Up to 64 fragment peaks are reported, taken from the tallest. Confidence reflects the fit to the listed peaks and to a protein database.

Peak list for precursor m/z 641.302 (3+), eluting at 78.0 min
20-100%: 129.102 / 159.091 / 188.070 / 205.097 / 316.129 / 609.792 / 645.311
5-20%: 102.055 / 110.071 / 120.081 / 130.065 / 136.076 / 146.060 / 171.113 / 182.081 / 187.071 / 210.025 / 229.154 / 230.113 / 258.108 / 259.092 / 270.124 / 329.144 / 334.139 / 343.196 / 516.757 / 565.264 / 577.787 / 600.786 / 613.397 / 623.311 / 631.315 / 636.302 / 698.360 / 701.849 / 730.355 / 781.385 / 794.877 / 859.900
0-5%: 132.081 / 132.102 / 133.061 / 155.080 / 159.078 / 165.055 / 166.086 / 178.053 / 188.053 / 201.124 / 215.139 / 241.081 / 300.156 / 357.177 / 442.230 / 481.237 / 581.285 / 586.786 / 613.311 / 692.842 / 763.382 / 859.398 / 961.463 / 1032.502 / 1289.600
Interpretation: EKRM(ox)ATEVAADALGEEW - 98%
Monoisotopic mass: 1920.8887 Da; Explained intensity: 48%; Cleavages seen: 8 of 16; Species: Homo sapiens; Precursor neutral mass: 1920.884 Da
Assigned peaks: a1 = 102.055, imm(W) = 159.091, AD internal = 187.071, y1 = 205.097, EE-H2O internal = 241.081, AAD internal = 258.108, EE internal = 259.092, y2-H2O = 316.129, AADA internal = 329.144, y2 = 334.139, b8^2 = 481.237, b9^2 = 516.757, b11-H2O^2 = 600.786, b11^2 = 609.792, b12-H2O^2 = 636.302, b12^2 = 645.311, b13-H2O^2 = 692.842, b13^2 = 701.849, b14^2 = 730.355, b15^2 = 794.877, b16^2 = 859.398, b16^2 isotope = 859.900, b8 = 961.463, b9 = 1032.502, b12 = 1289.600

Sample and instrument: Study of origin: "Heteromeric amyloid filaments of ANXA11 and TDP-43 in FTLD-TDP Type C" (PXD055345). Source species: Homo sapiens. Experimental condition: material: prefrontal cortex, sarkosyl-insoluble filament extract; clinical group: FTLD-TDP type C; extract: sarkosyl-insoluble, chymotrypsin digest; fraction: 1. enzyme=chymotrypsin. Fragment spectra were generated by HCD and measured on Q Exactive Plus.